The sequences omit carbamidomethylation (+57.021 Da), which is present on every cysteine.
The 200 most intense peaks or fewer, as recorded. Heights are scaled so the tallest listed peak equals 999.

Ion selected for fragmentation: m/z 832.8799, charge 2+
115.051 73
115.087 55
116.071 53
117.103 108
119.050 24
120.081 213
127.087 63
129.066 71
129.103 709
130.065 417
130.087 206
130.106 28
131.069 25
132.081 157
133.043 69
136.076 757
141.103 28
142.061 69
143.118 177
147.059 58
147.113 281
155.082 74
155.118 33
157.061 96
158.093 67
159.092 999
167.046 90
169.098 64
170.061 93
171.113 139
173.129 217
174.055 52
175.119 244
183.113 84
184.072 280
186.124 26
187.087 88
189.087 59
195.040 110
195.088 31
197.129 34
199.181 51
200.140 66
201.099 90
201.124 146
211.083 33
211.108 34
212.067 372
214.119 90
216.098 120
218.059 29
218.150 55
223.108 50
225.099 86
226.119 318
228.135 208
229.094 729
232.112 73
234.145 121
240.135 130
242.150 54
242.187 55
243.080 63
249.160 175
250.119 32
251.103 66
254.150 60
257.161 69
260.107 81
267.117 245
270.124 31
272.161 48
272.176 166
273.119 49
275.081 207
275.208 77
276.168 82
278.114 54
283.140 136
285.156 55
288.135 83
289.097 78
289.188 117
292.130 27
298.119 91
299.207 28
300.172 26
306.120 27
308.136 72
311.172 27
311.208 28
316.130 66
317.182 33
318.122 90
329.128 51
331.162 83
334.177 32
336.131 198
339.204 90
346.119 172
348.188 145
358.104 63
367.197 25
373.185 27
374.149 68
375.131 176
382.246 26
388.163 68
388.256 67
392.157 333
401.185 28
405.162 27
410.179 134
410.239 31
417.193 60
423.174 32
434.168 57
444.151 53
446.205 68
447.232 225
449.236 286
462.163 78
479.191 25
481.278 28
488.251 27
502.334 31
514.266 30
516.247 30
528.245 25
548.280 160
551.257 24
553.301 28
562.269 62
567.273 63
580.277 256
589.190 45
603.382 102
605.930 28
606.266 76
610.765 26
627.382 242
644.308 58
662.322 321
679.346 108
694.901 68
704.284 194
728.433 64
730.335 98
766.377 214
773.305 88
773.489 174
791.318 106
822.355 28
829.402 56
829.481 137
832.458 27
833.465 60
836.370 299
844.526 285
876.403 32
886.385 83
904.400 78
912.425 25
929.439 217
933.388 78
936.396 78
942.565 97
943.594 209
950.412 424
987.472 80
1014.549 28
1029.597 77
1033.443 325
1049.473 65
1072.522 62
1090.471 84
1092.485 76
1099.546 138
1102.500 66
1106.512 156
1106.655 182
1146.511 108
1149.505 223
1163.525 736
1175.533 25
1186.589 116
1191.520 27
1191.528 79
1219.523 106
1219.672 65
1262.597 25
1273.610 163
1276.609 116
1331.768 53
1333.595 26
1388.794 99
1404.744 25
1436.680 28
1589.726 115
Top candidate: NNYSSGIYSVMTNSK
Probability correct: 99%
Modified residues: none; Elemental formula: C70H109N19O26S; Mass error: -3.6 ppm; Intensity explained: 27%; Cleavages seen: 12 of 14; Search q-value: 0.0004; Source protein: Splicing factor 3B subunit 2, putative (PF3D7_1461600, Q8IKL7); Residues: 498-512; Observed mass: 1663.745 Da; Order not fixed by the main ion series: G6-I7
Annotation:
immonium Y: 136.076
b2: 229.094
y1-H2O: 129.103
b2-NH3: 212.067
b3: 392.157
y6-NH3: 662.322
y4: 449.236
y1: 147.113
y5: 580.277
y8: 929.439
y7: 766.377
y1-NH3: 130.087
b3-NH3: 375.131
y12: 1273.610
y3: 348.188
y10: 1099.546
y2: 234.145
y11: 1186.589
y6: 679.346
a2: 201.099
y3-NH3: 331.162
b4-NH3: 462.163
int. VMTN: 446.205
b3-H2O: 374.149
y5-H2O: 562.269
int. MTNS: 434.168
b2-H2O: 211.083
int. GIY: 334.177
y1-H2O iso1: 130.106
y13: 1436.680
b4: 479.191

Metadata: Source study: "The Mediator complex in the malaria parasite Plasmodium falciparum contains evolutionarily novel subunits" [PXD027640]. The analysed material came from Plasmodium falciparum 3D7. Sample conditions: strain: 3D7; genotype: PfMed31 HA-tagged; treatment: bait: PfMed31-HA. Digest: trypsin. Tandem mass spectra were obtained on Q Exactive.